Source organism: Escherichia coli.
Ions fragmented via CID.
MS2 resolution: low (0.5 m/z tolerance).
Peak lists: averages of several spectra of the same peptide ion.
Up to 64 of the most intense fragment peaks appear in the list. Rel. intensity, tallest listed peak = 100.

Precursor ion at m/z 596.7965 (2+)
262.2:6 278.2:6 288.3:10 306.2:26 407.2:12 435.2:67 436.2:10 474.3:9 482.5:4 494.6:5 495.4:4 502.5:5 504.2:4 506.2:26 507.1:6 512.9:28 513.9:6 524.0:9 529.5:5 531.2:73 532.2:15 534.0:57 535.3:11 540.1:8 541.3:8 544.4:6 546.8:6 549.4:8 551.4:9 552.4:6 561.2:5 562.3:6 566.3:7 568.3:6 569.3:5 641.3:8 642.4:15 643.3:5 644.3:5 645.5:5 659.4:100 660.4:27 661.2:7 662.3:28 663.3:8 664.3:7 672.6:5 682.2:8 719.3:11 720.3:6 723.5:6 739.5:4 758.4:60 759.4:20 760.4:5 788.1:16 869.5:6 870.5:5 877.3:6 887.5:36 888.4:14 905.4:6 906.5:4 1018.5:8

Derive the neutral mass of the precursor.
With 1.00728 as the proton mass, (m/z − 1.00728) × 2 = 1191.578 Da.

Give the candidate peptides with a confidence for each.
Q[Gln->pyro-Glu]GHEVQGWLR
How sure: 99%

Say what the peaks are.
278.2 [a3], 288.3 [y2], 306.2 [b3], 407.2 [a4], 435.2 [b4], 436.2 [b4 M+1], 474.3 [y3], 512.9 [y8 2+], 531.2 [y4], 532.2 [y4 M+1], 541.3 [y9 2+], 642.4 [y5-NH3], 643.3 [y5-NH3 M+1], 659.4 [y5], 660.4 [y5 M+1], 662.3 [b6], 663.3 [b6 M+1], 719.3 [b7], 720.3 [b7 M+1], 758.4 [y6], 759.4 [y6 M+1], 869.5 [y7-H2O], 887.5 [y7], 905.4 [b8], 906.5 [b8 M+1], 1018.5 [b9]

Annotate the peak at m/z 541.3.
At m/z 541.3 the ion is y9 2+, which denotes the last 9 residues (GHEVQGWLR), charge 2+.